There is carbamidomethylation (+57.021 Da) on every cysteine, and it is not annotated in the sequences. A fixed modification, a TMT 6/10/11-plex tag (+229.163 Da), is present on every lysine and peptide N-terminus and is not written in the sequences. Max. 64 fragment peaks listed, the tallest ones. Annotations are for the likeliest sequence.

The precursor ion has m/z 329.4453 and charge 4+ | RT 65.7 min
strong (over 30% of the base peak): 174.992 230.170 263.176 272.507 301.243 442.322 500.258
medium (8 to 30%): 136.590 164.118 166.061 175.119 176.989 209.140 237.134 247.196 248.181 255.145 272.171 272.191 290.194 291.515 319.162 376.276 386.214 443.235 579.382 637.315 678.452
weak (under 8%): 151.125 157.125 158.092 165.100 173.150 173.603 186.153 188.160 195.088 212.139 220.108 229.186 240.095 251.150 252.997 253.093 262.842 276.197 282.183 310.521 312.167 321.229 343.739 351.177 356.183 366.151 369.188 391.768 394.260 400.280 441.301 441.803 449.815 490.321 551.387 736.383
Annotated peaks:
m/z 136.59: y2^2+
m/z 158.09: y1-17
m/z 165.10: y3^2+
m/z 175.12: y1
m/z 195.09: internal HG
m/z 209.14: internal HV-28
m/z 230.17: tag ion
m/z 237.13: internal HV
m/z 251.15: internal LH
m/z 255.15: y2-17
m/z 272.17: y2
m/z 272.51: b5^3+
m/z 290.19: b3^2+
m/z 291.52: b6^3+
m/z 301.24: a1
m/z 310.52: b7^3+
m/z 312.17: y3-17
m/z 319.16: y7^2+
m/z 351.18: internal VHGG
m/z 369.19: y4-17
m/z 386.21: y4
m/z 442.32: b2
m/z 443.24: y5
m/z 500.26: y6
m/z 551.39: a3
m/z 579.38: b3
m/z 637.32: y7
m/z 678.45: b4
m/z 736.38: y8
Peptide candidates:
1. VLHVHGGGGPR 0.99
Mods: only the fixed ones
Elemental formula: C55[13C]4H96N19[15N]O14
Theoretical neutral mass: 1313.7519 Da
Precursor error: +0.1 ppm
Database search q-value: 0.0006
Protein: Basement membrane-specific heparan sulfate proteoglycan core protein (HSPG2, P98160)
Location: 1947-1957
Observed mass: 1313.752 Da
Cleavage: one end was not made by the enzyme
Residues whose order the peaks leave open: V1-L2

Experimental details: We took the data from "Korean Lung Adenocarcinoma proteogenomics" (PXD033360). Sample organism: Homo sapiens. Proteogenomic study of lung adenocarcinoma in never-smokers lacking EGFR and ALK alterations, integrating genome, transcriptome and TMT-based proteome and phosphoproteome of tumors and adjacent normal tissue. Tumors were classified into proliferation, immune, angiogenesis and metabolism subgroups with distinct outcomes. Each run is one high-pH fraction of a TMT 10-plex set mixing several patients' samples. Protein digestion was performed with trypsin. MS2 spectra: HCD, acquired on Q Exactive.